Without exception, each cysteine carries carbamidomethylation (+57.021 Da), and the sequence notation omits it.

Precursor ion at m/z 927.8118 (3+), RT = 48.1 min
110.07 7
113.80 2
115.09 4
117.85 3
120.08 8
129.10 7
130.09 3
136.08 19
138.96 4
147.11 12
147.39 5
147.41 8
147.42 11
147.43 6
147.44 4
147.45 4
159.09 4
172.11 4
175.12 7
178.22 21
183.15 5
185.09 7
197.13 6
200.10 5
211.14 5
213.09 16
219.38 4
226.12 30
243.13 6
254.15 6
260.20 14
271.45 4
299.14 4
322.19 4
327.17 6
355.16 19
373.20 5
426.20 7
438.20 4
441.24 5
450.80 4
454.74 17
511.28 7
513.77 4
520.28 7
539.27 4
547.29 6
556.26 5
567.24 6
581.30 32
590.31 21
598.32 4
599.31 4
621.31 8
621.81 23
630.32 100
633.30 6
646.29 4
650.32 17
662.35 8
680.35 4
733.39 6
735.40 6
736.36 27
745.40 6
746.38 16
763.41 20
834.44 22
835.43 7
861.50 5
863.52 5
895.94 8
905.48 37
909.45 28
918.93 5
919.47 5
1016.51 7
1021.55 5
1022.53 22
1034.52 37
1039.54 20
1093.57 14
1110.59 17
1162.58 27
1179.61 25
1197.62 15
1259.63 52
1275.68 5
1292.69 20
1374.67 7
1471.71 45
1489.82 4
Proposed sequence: QAEIAHLYIASLPDPQEATACLELK
Confidence: 99%
Monoisotopic mass: 2780.4055 Da
Precursor error: +2.9 ppm
Backbone bonds with an ion: 16 of 24
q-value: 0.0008
Neutral mass: 2780.414 Da
Fragment annotation: H immonium at 110.07 | y(1)-H2O at 129.10 | y(1)-NH3 at 130.09 | Y immonium at 136.08 | y(1) at 147.11 | a(2) at 172.11 | int LP-CO at 183.15 | int PD-CO at 185.09 | b(2) at 200.10 | int LP at 211.14 | int PD at 213.09 | int PQ at 226.12 | int EI at 243.13 | y(2) at 260.20 | int IAH at 322.19 | int PQE at 355.16 | b(7)-H2O^2+ at 373.20 | int PQEA at 426.20 | int PDPQ at 438.20 | b(8)-H2O^2+ at 454.74 | b(9)-H2O^2+ at 511.28 | b(9)^2+ at 520.28 | b(10)-NH3^2+ at 547.29 | int PDPQE at 567.24 | b(11)-H2O^2+ at 590.31 | b(11)^2+ at 599.31 | y(11)-H2O^2+ at 621.31 | y(11)-NH3^2+ at 621.81 | y(11)^2+ at 630.32 | b(6)-NH3 at 633.30 | b(6) at 650.32 | y(5) at 662.35 | y(6) at 733.39 | y(13)^2+ at 736.36 | b(7)-H2O at 745.40 | b(7)-NH3 at 746.38 | b(7) at 763.41 | y(7) at 834.44 | y(7) isotope at 835.43 | y(8) at 905.48 | b(8)-NH3 at 909.45 | y(17)-H2O^2+ at 919.47 | y(9)-H2O at 1016.51 | b(9)-H2O at 1021.55 | b(9)-NH3 at 1022.53 | y(9) at 1034.52 | b(10)-NH3 at 1093.57 | b(10) at 1110.59 | y(10) at 1162.58 | b(11)-H2O at 1179.61 | b(11) at 1197.62 | y(11) at 1259.63 | b(12)-H2O at 1292.69 | y(13) at 1471.71

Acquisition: Synthetic tryptic peptides representing human proteins were made in pools of about 1,000 peptides and measured by LC-MS/MS. Runs differ by peptide pool and by fragmentation method (HCD, CID, ETD, EThCD), to build a spectral library for deep-learning spectrum prediction. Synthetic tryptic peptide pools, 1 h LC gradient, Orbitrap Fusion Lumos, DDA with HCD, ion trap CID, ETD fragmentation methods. The sample: run type: standard; material: synthetic tryptic peptide pool. Tandem mass spectra were obtained by HCD. These are synthetic peptides, not a digest.